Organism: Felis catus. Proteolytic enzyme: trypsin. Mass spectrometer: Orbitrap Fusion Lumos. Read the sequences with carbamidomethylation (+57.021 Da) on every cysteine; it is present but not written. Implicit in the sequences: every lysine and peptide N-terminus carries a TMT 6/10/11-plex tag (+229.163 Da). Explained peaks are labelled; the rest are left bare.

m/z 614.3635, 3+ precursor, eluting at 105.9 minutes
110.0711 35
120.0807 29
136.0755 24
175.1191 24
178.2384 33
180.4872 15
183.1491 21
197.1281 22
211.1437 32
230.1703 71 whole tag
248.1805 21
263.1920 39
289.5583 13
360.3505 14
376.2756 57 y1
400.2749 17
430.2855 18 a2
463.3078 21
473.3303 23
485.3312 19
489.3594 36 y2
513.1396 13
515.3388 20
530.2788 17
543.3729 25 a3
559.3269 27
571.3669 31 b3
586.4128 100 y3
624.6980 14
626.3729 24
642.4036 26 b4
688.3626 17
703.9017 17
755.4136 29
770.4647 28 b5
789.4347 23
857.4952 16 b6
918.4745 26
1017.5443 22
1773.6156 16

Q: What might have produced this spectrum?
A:
1) DILAQSPATEPLK 0.99

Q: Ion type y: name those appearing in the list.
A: y1, y2 and y3.

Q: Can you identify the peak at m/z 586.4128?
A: m/z: 586.4128 | Ion: y3 | Description: the last 3 residues (PLK), charge 1+